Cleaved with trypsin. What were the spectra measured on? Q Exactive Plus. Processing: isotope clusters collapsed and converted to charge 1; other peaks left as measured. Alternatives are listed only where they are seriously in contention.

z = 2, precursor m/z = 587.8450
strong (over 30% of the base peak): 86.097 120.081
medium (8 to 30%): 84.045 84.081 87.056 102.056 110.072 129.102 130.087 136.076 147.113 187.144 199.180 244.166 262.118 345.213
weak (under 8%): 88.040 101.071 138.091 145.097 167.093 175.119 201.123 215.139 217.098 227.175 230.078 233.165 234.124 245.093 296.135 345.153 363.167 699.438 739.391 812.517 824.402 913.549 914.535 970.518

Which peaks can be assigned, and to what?
147.113 [y1 +K] | 244.166 [y2 +P] | 345.213 [y3 +T] | 699.438 [y6 +QII] | 812.517 [y7 +I] | 262.118 [b2 +FN] | 363.167 [b3 +T] | 129.102 [y1-H2O] | 130.087 [y1-NH3] | 245.093 [b2-NH3] | 345.153 [b3-H2O] | 234.124 [a2] | 187.144 [TI-CO internal] | 199.180 [II-CO internal] | 215.139 [TI internal] | 227.175 [II internal] | 84.045 [Imm-Q-NH3] | 84.081 [Imm-K-NH3] | 86.097 [Imm-L/I] | 87.056 [Imm-N] | 101.071 [Imm-Q] | 120.081 [Imm-F]

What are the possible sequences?
1) FNTIQIITPK | near certain, 99%

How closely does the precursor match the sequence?
That is an error of -0.3 ppm, since the calculated m/z is 587.8452.